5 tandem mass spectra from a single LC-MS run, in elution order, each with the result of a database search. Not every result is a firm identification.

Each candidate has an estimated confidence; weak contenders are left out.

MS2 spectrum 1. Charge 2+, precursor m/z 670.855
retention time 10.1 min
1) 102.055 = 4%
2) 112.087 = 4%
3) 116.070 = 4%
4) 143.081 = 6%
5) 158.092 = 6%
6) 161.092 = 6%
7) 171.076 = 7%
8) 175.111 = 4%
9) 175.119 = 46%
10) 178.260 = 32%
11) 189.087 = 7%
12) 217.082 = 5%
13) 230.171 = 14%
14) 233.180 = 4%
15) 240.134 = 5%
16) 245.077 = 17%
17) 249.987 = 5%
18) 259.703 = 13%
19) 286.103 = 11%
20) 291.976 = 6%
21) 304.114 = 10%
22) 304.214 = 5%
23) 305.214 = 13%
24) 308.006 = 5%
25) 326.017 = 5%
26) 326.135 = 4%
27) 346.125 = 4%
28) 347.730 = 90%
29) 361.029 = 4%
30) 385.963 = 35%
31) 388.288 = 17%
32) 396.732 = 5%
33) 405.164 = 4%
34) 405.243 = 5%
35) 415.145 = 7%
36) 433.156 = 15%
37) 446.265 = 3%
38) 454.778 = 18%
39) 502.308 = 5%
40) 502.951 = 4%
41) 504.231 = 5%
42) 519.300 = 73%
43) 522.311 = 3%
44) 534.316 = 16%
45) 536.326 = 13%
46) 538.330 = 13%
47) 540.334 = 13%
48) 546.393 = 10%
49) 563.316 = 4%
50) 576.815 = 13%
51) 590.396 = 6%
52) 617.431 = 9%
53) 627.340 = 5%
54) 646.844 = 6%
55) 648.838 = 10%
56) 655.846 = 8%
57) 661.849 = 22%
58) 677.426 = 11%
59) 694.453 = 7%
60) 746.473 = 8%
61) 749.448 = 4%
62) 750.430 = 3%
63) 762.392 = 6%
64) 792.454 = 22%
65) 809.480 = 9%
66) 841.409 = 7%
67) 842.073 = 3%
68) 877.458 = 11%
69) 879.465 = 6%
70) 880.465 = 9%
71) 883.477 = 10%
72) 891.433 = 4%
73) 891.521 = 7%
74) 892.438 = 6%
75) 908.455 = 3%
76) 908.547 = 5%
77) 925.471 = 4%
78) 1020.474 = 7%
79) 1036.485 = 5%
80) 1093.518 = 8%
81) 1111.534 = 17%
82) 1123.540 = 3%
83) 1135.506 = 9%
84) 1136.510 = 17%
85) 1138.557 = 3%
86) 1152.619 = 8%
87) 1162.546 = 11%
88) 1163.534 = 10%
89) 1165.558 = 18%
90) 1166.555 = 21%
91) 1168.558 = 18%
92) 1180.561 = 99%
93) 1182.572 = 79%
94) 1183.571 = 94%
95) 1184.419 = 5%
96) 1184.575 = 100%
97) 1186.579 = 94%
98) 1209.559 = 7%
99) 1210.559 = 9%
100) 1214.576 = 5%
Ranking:
1. STDEVDSK[+304.2071]R [high]
Explained intensity: 25% | Bonds covered: 7 of 8 | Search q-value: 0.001 | Observed mass: 1339.695 Da
Fragment assignments: y1 175.119, y3 694.453, y4 809.480, y4^2+ 405.243, y5 908.547, y5^2+ 454.778, y6^2+ 519.300, y7 1152.619, y7^2+ 576.815, y8^2+ 627.340, b2 189.087, b3 304.114, b4 433.156, y1-17 158.092, y2-17 590.396, y3-17 677.426, y4-17 792.454, y4-17^2+ 396.732, y5-17 891.521, y5-17^2+ 446.265, b2-18 171.076, b3-18 286.103, b4-18 415.145, a2 161.092, a4 405.164, p-18^2+ 661.849, int. TDE 346.125, imm E 102.055, imm R-17 112.087, whole tag 305.214

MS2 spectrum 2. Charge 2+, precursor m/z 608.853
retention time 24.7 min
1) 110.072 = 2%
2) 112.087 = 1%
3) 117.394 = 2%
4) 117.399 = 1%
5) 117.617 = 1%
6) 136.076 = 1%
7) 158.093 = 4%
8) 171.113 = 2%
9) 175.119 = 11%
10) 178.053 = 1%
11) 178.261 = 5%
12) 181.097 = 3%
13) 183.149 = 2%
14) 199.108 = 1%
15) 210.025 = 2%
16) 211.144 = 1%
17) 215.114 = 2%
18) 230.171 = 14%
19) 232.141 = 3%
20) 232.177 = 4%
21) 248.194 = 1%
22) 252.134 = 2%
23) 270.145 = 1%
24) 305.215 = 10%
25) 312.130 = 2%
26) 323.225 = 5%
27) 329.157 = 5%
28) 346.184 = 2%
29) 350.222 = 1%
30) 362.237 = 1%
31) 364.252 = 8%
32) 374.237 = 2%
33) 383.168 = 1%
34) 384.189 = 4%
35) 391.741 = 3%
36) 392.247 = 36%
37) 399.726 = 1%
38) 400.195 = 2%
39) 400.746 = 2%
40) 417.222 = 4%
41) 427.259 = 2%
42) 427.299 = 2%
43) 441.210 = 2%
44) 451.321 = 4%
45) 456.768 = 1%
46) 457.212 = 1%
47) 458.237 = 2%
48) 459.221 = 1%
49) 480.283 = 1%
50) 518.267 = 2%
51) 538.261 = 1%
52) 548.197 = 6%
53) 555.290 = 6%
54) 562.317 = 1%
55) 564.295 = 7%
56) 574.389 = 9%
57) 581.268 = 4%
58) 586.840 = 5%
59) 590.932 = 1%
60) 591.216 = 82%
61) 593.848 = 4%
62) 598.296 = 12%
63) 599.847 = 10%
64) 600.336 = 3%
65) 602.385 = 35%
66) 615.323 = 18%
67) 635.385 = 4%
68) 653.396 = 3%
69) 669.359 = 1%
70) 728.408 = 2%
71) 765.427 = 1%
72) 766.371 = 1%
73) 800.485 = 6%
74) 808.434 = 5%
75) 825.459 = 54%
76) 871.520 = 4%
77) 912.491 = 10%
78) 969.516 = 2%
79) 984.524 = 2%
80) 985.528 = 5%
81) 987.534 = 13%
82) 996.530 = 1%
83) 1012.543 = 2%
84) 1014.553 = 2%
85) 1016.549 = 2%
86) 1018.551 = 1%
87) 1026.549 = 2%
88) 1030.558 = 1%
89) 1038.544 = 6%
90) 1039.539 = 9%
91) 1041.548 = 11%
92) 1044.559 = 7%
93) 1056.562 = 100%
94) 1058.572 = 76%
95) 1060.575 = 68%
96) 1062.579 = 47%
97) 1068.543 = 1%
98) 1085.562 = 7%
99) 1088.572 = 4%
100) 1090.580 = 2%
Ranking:
1. [+304.2071]-SPLPTANGR [high]
Explained intensity: 30% | Bonds covered: 8 of 8 | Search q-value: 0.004 | Observed mass: 1215.691 Da
Fragment assignments: y1 175.119, y2 232.141, y3 346.184, y4 417.222, y5 518.267, y6 615.323, y7 728.408, y8 825.459, b1 392.247, b3 602.385, b5 800.485, b6 871.520, y1-17 158.093, y2-17 215.114, y3-17 329.157, y4-17 400.195, y6-17 598.296, y8-17 808.434, a1 364.252, a3 574.389, p-18^2+ 599.847, p-17^2+ 600.336, int. PTA-18 252.134, int. PTA 270.145, int. PTAN 384.189, int. PTANG 441.210, int. PLPTA 480.283, imm R-17 112.087, whole tag 305.215

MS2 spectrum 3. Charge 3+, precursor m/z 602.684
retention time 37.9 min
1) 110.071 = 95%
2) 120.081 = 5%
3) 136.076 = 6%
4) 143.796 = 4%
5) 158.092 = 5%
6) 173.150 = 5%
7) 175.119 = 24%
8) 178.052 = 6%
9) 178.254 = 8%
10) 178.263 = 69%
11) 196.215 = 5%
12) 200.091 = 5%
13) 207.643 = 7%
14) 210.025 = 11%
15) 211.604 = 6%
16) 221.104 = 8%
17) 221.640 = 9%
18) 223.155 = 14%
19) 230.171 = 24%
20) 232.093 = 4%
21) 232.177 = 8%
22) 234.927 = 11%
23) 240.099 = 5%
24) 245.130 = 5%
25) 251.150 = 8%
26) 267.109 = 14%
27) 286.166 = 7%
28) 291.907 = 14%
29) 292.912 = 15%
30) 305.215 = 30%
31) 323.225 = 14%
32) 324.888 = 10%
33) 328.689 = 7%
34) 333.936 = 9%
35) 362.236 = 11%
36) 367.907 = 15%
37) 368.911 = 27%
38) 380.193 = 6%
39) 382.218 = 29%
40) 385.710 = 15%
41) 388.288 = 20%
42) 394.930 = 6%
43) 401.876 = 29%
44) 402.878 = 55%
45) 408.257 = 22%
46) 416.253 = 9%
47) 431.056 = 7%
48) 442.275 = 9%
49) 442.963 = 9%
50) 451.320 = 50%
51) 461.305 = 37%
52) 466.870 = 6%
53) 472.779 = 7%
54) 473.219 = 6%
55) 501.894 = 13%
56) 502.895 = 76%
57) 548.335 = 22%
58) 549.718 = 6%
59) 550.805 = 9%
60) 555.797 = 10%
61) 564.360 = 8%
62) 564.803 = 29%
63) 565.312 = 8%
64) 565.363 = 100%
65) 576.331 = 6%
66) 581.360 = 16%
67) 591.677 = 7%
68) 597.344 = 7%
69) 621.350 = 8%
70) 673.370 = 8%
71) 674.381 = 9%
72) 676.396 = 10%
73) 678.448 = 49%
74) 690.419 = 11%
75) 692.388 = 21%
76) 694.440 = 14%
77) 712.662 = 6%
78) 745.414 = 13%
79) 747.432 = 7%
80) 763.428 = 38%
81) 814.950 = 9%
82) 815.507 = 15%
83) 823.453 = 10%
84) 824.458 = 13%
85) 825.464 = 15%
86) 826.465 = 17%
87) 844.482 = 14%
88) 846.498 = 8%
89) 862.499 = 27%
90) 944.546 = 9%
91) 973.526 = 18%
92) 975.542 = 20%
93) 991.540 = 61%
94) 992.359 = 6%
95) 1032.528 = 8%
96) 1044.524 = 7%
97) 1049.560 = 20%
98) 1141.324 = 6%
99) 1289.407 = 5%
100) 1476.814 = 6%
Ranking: unknown
Observed mass: 1805.030 Da

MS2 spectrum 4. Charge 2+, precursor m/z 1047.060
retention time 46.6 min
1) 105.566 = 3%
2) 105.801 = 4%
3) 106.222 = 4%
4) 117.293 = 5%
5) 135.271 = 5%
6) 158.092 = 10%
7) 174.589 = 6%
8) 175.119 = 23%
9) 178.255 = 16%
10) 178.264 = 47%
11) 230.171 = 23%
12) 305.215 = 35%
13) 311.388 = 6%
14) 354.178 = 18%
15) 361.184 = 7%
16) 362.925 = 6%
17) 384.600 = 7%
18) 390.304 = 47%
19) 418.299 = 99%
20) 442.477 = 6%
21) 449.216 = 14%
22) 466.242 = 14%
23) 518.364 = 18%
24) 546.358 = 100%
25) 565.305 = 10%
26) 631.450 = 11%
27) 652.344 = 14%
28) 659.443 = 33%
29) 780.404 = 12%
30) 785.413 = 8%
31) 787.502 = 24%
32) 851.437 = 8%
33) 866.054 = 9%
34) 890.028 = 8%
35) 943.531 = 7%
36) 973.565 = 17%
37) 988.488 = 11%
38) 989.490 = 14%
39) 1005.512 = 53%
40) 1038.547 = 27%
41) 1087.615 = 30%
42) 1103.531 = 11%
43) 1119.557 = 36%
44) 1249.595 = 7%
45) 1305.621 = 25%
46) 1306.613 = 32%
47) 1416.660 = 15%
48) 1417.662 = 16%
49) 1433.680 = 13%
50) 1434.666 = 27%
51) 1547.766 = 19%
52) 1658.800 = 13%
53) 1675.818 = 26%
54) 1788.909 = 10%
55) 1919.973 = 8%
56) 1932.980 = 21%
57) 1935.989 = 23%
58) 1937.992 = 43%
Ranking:
1. [+304.2071]-LQIQGENPGAQSVQYR picked at isotope +1 [high]
Explained intensity: 62% | Bonds covered: 12 of 15 | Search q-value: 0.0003 | Observed mass: 2092.105 Da (M+1 peak)
Fragment assignments: y1 175.119, y3 466.242, y4 565.305, y5 652.344, y6 780.404, y7 851.437, y9 1005.512, y10 1119.557, y12 1305.621, y13 1433.680, b1 418.299, b2 546.358, b3 659.443, b4 787.502, b6 973.565, b7 1087.615, y1-17 158.092, y3-17 449.216, y9-17 988.488, y13-17 1416.660, a1 390.304, a2 518.364, a3 631.450, int. PGAQ 354.178, whole tag 305.215, y9-17 iso1 989.490, y13-17 iso1 1417.662

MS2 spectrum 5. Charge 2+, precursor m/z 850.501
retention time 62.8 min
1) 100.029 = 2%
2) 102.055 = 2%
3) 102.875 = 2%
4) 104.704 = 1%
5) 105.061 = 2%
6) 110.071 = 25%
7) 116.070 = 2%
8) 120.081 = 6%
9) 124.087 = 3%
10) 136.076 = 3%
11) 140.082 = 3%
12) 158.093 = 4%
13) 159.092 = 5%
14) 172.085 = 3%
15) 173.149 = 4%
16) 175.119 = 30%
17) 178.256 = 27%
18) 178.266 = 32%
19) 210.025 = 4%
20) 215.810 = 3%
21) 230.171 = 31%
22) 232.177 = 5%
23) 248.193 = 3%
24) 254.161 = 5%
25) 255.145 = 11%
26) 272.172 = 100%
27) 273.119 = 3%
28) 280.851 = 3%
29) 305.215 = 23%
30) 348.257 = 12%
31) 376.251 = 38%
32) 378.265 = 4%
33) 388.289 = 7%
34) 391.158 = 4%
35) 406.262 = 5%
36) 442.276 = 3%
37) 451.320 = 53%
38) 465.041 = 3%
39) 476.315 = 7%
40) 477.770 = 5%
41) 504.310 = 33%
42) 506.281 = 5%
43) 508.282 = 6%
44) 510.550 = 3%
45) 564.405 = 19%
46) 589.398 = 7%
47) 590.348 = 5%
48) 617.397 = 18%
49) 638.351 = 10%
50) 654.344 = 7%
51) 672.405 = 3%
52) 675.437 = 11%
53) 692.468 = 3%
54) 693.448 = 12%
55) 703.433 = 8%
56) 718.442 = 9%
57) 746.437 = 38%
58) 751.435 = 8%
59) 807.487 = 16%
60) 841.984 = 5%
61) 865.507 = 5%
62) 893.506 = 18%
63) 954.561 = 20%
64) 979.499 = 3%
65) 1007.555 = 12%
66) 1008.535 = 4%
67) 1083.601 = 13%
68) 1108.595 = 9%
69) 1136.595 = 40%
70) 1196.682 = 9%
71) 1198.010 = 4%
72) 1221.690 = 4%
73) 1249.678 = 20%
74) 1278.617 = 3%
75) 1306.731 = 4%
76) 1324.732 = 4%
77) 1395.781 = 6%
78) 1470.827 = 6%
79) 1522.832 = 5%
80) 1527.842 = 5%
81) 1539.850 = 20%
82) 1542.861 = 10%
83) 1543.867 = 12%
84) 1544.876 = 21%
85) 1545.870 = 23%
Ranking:
1. [+304.2071]-AQLEFNQ[+0.9840]IK[+304.2071] [fairly high]
2. [+304.2071]-AQLEFN[+0.9840]QIK[+304.2071] [very low]
Explained intensity: 47% | Bonds covered: 8 of 8 | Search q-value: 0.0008 | Observed mass: 1698.987 Da
Fragment assignments for the leading candidate: y1 451.320, y2 564.405, y3 693.448, y4 807.487, y5 954.561, y6 1083.601, y7 1196.682, y8 1324.732, b1 376.251, b2 504.310, b3 617.397, b4 746.437, b5 893.506, b6 1007.555, b7 1136.595, b8 1249.678, y3-18 675.437, y8-18 1306.731, a1 348.257, a2 476.315, a3 589.398, a4 718.442, a5 865.507, a7 1108.595, p-17^2+ 841.984, int. EFN 391.158, imm E 102.055, imm F 120.081, whole tag 305.215

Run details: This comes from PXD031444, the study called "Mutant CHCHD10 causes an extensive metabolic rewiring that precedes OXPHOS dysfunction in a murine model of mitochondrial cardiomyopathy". This one is from Mus musculus. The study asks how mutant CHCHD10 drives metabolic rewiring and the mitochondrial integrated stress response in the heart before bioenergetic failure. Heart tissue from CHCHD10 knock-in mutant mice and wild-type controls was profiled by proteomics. Conditions of this sample: material: heart. The enzyme used for digestion was trypsin. Fragment spectra were generated by HCD and measured on Orbitrap Fusion Lumos.